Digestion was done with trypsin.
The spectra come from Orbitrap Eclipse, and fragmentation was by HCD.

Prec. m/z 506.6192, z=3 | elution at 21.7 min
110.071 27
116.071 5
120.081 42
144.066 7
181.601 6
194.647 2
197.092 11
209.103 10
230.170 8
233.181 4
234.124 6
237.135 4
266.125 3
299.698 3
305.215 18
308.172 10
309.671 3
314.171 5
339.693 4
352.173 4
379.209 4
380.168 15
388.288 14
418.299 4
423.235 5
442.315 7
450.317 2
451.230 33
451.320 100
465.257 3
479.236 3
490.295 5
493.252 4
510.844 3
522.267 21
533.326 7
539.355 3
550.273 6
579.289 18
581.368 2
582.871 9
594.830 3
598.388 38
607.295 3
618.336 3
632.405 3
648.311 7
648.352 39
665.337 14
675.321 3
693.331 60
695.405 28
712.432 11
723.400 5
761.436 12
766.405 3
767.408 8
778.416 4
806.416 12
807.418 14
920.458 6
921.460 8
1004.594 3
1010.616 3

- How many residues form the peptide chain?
  11 residues long.

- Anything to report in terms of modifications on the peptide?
  Yes, it carries acetylation on the N-terminus and a TMTpro tag on K11.

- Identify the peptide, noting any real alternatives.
    (ac)-TAVHAGNINFK(tmtpro) | 0.99

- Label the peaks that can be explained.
  y1: 451.320
b7: 693.331
imm. F: 120.081
y2: 598.388
b4: 451.230
y3-NH3: 695.405
imm. H: 110.071
b5: 522.267
whole tag: 305.215
b6: 579.289
int(HAGN): 380.168
a7: 665.337
b8: 806.416
y3: 712.432
b2-H2O: 197.092
int(AVH): 308.172
int(HA): 209.103
b1: 144.066
b9: 920.458
b3: 314.171
a1: 116.071
a4: 423.235
int(VH): 237.135
a8: 778.416
int(AVHA): 379.209
y2 2+: 299.698
int(HAG): 266.125
b7-H2O: 675.321
y2-NH3: 581.368

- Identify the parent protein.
  Catenin alpha-1 (Ctnna1, P26231), residues 2 to 12.

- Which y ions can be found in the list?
  y1, y2 and y3.

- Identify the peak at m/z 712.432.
  m/z 712.432 = y3; the last 3 residues (NFK), charge 1+.